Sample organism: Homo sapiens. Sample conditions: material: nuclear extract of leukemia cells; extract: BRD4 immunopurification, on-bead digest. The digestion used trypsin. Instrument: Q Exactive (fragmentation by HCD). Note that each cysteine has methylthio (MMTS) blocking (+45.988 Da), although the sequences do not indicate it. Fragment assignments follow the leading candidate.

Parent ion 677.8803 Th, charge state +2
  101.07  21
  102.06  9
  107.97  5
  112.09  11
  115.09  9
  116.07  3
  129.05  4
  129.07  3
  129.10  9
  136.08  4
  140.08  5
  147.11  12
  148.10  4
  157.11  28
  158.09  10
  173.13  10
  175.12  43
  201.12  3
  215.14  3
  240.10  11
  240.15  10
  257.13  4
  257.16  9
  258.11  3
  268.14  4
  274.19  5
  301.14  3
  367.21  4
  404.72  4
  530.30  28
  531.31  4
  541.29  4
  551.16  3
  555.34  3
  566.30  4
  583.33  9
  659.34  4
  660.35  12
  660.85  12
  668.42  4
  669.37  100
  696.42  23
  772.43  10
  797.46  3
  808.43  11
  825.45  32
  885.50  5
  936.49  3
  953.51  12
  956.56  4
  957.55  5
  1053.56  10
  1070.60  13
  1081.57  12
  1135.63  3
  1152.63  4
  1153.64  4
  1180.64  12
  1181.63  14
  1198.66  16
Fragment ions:
101.07	Q immonium
102.06	E immonium
112.09	R-NH3 immonium
157.11	y1-H2O
158.09	y1-NH3
175.12	y1
240.10	int. EQ-H2O
257.13	int. QQ
257.16	y2-NH3
258.11	int. EQ
268.14	b2-NH3
274.19	y2
404.72	b7-NH3++
530.30	y4
541.29	b9++
555.34	a5
566.30	b5-NH3
583.33	b5
659.34	y5
668.42	a6
669.37	p-NH3++
696.42	b6
772.43	y6
797.46	a7
808.43	b7-NH3
825.45	b7
885.50	y7
936.49	b8-NH3
953.51	b8
956.56	y8
1053.56	y9-NH3
1070.60	y9
1081.57	b9
1180.64	b10
1181.63	y10-NH3
1198.66	y10
Assignment: RQNALLEQQVR, 99%
Molecular formula: C56H99N21O18; Theoretical neutral mass: 1353.7477 Da; Mass error: -1.2 ppm; Cleavages seen: 10 of 10; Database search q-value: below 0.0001; From protein: Protein max (MAX, P61244); Taxon: Homo sapiens; Neutral mass: 1353.746 Da; Order taken from the database: none